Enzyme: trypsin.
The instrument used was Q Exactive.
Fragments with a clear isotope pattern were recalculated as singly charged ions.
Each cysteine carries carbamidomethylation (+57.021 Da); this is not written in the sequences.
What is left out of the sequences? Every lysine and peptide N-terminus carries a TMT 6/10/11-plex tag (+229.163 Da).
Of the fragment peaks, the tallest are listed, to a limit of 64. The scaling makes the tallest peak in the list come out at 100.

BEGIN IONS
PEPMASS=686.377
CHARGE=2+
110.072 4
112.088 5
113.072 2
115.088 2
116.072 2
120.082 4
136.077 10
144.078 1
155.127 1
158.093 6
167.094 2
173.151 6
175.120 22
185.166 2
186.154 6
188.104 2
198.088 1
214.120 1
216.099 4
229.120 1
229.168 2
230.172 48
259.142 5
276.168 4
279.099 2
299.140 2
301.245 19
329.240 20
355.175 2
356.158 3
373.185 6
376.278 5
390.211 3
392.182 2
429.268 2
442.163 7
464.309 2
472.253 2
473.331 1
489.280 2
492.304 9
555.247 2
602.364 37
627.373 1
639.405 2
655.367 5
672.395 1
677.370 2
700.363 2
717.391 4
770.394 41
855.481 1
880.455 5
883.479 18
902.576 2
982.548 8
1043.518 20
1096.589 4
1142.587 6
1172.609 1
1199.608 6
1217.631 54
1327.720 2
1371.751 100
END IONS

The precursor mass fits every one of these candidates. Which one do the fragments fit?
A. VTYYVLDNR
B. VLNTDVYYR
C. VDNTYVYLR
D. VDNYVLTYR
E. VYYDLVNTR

E, sequence VYYDLVNTR. Compare the matched b and y ions: 6 for A, 3 for B, 3 for C, 3 for D and 15 for E.

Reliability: 99%
Fragment ions: y1+ (175.120) | y2+ (276.168) | y3+ (390.211) | y4+ (489.280) | y5+ (602.364) | y6+ (717.391) | y7+ (880.455) | y8+ (1043.518) | b1+ (329.240) | b2+ (492.304) | b3+ (655.367) | b4+ (770.394) | b5+ (883.479) | b6+ (982.548) | b7+ (1096.589) | y1-NH3+ (158.093) | y2-NH3+ (259.142) | y3-NH3+ (373.185) | y4-NH3+ (472.253) | y6-NH3+ (700.363) | a1+ (301.245) | a2+ (464.309) | a3+ (627.373) | a5+ (855.481) | p-H2O++ (677.370) | p+ (1371.751) | NT-CO internal (188.104) | NT-H2O internal (198.088) | VN internal (214.120) | NT internal (216.099) | DL internal (229.120) | YD internal (279.099) | YDL internal (392.182) | YYD internal (442.163) | YYDL internal (555.247) | imm. R-NH3 (112.088) | imm. Y (136.077) | tag ion (230.172)